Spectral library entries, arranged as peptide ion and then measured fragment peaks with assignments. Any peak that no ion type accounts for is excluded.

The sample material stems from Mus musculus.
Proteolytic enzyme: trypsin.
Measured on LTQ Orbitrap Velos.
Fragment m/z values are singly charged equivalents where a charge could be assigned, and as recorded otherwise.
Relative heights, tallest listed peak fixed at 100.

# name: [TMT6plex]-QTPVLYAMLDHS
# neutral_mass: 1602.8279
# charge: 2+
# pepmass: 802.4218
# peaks
• 104.052,8.6% <imm M>
• 110.071,100.0% <imm H>
• 136.075,45.4% <imm Y>
• 169.133,4.0% <int(PV-CO)>
• 197.128,3.5% <int(PV)>
• 225.098,24.8% <y2-H2O+>
• 230.170,27.1% <intact tag>
• 235.108,2.7% <int(YA)>
• 243.108,34.5% <y2+>
• 253.093,21.4% <int(DH)>
• 310.212,3.4% <int(PVL)>
• 330.233,9.7% <a1+>
• 340.125,7.1% <y3-H2O+>
• 348.189,2.8% <int(LYA)>
• 358.135,10.4% <y3+>
• 358.228,27.7% <b1+>
• 431.281,7.9% <a2+>
• 453.211,2.8% <y4-H2O+>
• 459.275,35.8% <b2+>
• 471.215,4.7% <y4+>
• 627.402,6.9% <a4+>
• 655.397,48.1% <b4+>
• 740.482,4.3% <a5+>
• 768.480,63.1% <b5+>
• 931.543,23.1% <b6+>
• 1002.581,25.2% <b7+>
• 1133.615,8.9% <b8+>
• 1361.725,6.4% <b10+>
Match confidence: 99%

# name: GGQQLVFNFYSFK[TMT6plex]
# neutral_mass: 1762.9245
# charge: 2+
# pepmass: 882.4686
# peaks
• 101.070,66.2% <imm Q>
• 115.049,30.5% <b2+>
• 120.081,40.9% <imm F>
• 230.169,100.0% <intact tag>
• 243.108,80.8% <b3+>
• 354.137,19.3% <b4-NH3+>
• 371.166,44.7% <b4+>
• 376.273,53.4% <y1+>
• 484.245,24.1% <b5+>
• 523.344,54.8% <y2+>
• 610.375,93.3% <y3+>
• 773.435,71.9% <y4+>
• 920.503,38.9% <y5+>
• 1034.537,37.9% <y6+>
• 1181.612,70.9% <y7+>
Match confidence: 99%